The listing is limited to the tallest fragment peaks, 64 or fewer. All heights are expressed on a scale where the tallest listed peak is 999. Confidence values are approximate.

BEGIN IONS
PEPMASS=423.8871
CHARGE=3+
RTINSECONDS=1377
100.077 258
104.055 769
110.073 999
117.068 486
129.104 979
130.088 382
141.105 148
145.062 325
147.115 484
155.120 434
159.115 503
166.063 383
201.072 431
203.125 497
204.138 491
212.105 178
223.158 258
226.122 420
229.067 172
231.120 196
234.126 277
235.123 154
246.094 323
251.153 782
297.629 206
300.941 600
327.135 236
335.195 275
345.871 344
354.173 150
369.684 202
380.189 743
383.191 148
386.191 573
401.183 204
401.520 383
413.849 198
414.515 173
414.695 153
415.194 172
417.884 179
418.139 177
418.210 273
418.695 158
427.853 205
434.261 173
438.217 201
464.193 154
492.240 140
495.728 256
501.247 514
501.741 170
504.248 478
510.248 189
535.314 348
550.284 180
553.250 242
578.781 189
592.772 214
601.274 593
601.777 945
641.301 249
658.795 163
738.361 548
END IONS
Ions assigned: M immonium 104.06 | H immonium 110.07 | y1-H2O 129.10 | y1-NH3 130.09 | y1 147.12 | a2 223.16 | b2 251.15 | y3 335.20 | b3 380.19 | y10+++ 386.19 | precursor-H2O+++ 417.88 | precursor-NH3+++ 418.21 | b7++ 418.70 | y4 434.26 | y9-H2O++ 501.25 | y9-NH3++ 501.74 | y9++ 510.25 | y5 535.31 | b10-H2O++ 553.25 | y10++ 578.78
Putative peptide: LHEMSHTVSTK
How sure: 99%
Modifications: none
Precursor mass error: +16.6 ppm
Bond coverage: 7 of 10
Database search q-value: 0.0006
Neutral mass: 1268.639 Da

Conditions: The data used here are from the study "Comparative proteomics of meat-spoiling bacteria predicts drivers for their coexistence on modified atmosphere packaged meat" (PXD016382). The digesting enzyme was trypsin. These are HCD spectra acquired on Q Exactive HF-X.